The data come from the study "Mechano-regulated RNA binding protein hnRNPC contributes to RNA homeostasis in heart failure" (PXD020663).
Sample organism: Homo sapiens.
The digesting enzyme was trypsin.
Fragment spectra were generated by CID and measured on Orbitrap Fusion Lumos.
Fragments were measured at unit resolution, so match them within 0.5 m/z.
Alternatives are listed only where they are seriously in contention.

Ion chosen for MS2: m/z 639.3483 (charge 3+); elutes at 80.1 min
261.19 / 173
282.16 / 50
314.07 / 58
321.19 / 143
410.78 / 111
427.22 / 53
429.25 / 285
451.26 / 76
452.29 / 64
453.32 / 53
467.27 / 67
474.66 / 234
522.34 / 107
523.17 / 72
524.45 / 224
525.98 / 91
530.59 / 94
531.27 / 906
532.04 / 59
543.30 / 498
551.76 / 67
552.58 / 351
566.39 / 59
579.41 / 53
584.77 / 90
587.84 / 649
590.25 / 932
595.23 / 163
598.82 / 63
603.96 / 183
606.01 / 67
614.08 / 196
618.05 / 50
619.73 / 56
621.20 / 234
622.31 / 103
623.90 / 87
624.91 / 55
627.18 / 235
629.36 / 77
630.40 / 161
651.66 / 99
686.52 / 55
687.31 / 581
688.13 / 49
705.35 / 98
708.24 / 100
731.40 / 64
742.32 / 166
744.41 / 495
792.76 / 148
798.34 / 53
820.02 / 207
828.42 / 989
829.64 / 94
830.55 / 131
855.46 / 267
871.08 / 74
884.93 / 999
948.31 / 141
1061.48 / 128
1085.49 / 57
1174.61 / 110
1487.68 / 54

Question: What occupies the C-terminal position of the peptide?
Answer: Glutamate, i.e. E.

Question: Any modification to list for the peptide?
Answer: Modified: yes (a TMTpro tag on the N-terminus).

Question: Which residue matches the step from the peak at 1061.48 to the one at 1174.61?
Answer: The observed gap, 113.13, agrees with the residue mass of leucine or isoleucine (L/I), 113.08.

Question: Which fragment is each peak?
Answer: {"261.19": "y2+", "429.25": "y4+", "543.30": "y5+", "614.08": "y6+", "742.32": "y7+", "855.46": "y8+", "705.35": "b4+", "410.78": "b5++", "948.31": "b6+", "1061.48": "b7+", "531.27": "b7++", "1174.61": "b8+", "587.84": "b8++", "651.66": "b9++", "687.31": "b10++", "1487.68": "b11+", "744.41": "b11++", "792.76": "b12++", "828.42": "b13++", "884.93": "b14++", "314.07": "y3-H2O+", "522.34": "b7-H2O++"}

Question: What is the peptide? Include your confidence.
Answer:
1. [TMTpro]-GTLEDQIIQANPALE (confident)

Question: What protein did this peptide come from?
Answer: Myosin-6 (MYH6, P13533), residues 215 to 229 (shared; other genes: 1).